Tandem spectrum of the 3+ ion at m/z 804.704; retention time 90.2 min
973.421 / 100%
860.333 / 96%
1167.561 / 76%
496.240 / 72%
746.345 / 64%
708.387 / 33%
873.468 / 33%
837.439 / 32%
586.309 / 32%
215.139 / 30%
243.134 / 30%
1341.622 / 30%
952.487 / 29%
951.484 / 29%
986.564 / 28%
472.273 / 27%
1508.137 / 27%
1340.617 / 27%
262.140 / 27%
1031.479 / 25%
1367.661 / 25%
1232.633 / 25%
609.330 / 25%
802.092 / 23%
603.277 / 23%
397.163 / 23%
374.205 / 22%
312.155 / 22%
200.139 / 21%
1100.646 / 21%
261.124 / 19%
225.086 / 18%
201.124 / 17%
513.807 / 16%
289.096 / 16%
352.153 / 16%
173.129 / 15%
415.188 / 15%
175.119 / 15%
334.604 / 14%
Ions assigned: 262.14 -> y_2, 397.16 -> b_4, 496.24 -> y_4, 609.33 -> y_5, 708.39 -> y_6, 837.44 -> y_7, 860.33 -> b_8, 951.48 -> y_8, 952.49 -> y_8+i, 973.42 -> b_9, 1340.62 -> y_11, 1341.62 -> y_11+i
Proposed sequence: MAGHYGNELVTC(+57.02)QNEVLSFDK (high)
Modified residues: carbamidomethylation on C12
Chemical formula: C103H158N28O35S2
Bonds covered: 10 of 20
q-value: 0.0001
Precursor neutral mass: 2411.090 Da
Order taken from the database: M1-H4, Y5-E8, T11-Q13, S18-F19, D20-K21

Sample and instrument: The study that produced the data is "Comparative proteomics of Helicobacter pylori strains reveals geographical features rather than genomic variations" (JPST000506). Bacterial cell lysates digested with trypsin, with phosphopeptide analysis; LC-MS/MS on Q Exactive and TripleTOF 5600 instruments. Conditions of this sample: organism: Helicobacter pylori. Protease used: trypsin.